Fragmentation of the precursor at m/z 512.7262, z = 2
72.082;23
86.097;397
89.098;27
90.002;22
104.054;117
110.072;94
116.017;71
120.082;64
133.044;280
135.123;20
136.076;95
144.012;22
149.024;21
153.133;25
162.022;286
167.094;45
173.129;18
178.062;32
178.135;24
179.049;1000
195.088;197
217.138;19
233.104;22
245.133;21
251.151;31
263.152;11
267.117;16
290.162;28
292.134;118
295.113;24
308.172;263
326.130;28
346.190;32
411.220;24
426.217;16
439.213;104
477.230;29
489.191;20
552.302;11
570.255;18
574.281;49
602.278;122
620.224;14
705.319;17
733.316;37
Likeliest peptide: GHLMYMLC(+57.02) 0.99
Modified residues: carbamidomethylation on C8; Chemical formula: C44H69N11O11S3; Intensity explained: 78%; Cleavages seen: 6 of 7; From protein: Defensin, alpha, 30 (Defa30, E9QPZ2); Position in protein: 84-91; Specificity: one end was not made by the enzyme; Residues the ladder does not order: G1-H2
Interpreted peaks:
* 86.097 = immonium L/I
* 104.054 = immonium M
* 110.072 = immonium H
* 133.044 = immonium C(cam)
* 136.076 = immonium Y
* 167.094 = a2+
* 179.049 = y1+
* 195.088 = b2+
* 217.138 = int LM-CO
* 245.133 = int LM
* 251.151 = int HL
* 267.117 = int MY-CO
* 290.162 = b3-H2O+
* 292.134 = y2+
* 295.113 = int MY
* 308.172 = b3+
* 411.220 = a4+
* 439.213 = b4+
* 574.281 = a5+
* 602.278 = b5+
* 705.319 = a6+
* 733.316 = b6+

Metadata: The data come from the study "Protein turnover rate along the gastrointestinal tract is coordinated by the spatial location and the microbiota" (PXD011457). Sample from Mus musculus. enzyme=trypsin. The experiment used HCD for fragmentation.